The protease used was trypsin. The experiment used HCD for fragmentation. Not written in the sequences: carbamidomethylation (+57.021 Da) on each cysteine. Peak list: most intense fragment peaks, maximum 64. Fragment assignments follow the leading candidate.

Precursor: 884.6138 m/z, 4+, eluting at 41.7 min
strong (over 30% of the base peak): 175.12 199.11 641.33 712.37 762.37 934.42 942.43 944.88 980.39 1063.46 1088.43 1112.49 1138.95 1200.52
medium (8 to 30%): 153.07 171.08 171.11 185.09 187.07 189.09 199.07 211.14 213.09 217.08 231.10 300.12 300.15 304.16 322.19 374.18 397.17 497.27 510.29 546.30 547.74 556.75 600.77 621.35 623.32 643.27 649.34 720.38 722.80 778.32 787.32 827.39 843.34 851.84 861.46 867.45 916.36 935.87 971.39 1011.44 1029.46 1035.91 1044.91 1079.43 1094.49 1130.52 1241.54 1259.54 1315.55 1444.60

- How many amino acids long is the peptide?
  32 amino acid residues.

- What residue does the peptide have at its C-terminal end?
  Arginine, written R.

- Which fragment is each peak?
  - 171.08: internal ST-H2O
- 171.11: a2
- 175.12: y1
- 187.07: internal AN[Deamidated]
- 189.09: internal ST
- 199.07: internal SE-H2O
- 199.11: b2
- 211.14: internal PL
- 213.09: internal TE-H2O
- 217.08: internal SE
- 231.10: internal TE
- 300.15: b3
- 304.16: y2
- 510.29: b5
- 546.30: y4
- 600.77: y10++
- 623.32: b6-H2O
- 641.33: b6
- 643.27: internal PLMAN[Deamidated]D
- 712.37: b7
- 722.80: y12++
- 762.37: y6
- 778.32: y13-H2O++
- 787.32: y13++
- 827.39: b8
- 851.84: y14++
- 916.36: y15++
- 934.42: y8
- 935.87: y16-H2O++
- 942.43: b9
- 944.88: y16++
- 971.39: y17-H2O++
- 980.39: y17++
- 1011.44: b10-H2O
- 1029.46: b10
- 1035.91: y18-H2O++
- 1044.91: y18++
- 1063.46: y9
- 1079.43: y29+++
- 1088.43: y19++
- 1112.49: b11-H2O
- 1138.95: y20++
- 1200.52: y10
- 1241.54: b12-H2O
- 1259.54: b12
- 1315.55: y11
- 1444.60: y12

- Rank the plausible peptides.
  TPTPLMAN[Deamidated]DSTETSEAGEEEEDHEGDSENKER, 0.85; PTTPLMAN[Deamidated]DSTETSEAGEEEEDHEGDSENKER, 0.10

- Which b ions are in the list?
  b2, b3, b5, b6, b7, b8, b9, b10 and b12.